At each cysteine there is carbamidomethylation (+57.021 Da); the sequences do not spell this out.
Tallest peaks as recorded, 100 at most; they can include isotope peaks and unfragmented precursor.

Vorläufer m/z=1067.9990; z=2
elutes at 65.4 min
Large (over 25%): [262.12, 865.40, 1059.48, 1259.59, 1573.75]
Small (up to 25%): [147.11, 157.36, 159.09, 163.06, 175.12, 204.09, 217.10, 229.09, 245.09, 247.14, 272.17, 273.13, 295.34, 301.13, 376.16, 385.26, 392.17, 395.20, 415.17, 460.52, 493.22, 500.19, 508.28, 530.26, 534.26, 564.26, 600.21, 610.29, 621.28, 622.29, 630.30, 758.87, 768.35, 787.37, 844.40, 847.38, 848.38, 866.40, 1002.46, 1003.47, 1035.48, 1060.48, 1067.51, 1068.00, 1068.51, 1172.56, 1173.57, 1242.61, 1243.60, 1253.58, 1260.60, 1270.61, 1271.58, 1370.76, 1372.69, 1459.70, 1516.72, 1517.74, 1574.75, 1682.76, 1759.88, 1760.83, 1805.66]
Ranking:
1) FNNWGGSLSLGHPFGATGCR (confidence 0.99)
PTMs: only the fixed ones | Calculated monoisotopic mass: 2133.9803 Da | Precursor error: +1.5 ppm | Matched intensity: 82% | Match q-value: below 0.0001 | Protein match: Trifunctional enzyme subunit beta, mitochondrial (HADHB, P55084) | Position in protein: 417-436 | Protein's organism: Homo sapiens
Fragment matches:
  175.12 y1
  392.17 y3
  493.22 y4
  564.26 y5
  621.28 y6
  768.35 y7
  865.40 y8
  1002.46 y9
  1059.48 y10
  1172.56 y11
  1259.59 y12
  630.30 y12++
  1372.69 y13
  1516.72 y15
  758.87 y15++
  1573.75 y16
  787.37 y16++
  262.12 b2
  376.16 b3
  1270.61 b12
  848.38 y8-NH3
  245.09 b2-NH3
  1253.58 b12-NH3
  1242.61 a12
  1068.00 prec++
  229.09 NN internal
  273.13 NW-CO internal
  301.13 NW internal
  395.20 SLGH internal
  415.17 NNW internal
  159.09 imm W
  866.40 y8 13C
  1003.47 y9 13C
  1060.48 y10 13C
  1173.57 y11 13C
  1243.60 a12 13C
  1260.60 y12 13C
  1517.74 y15 13C
  1574.75 y16 13C

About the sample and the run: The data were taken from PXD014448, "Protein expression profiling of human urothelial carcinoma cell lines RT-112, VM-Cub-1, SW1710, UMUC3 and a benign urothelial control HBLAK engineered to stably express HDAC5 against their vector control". The sample comes from Homo sapiens. Recorded for this sample: strain: RT-112; material: cultured cells; genotype: HDAC5 overexpression (lentiviral); health: urothelial carcinoma; medium: DMEM GlutaMAX with 10% fetal calf serum. Digest: trypsin. MS/MS on Q Exactive, fragmentation by HCD.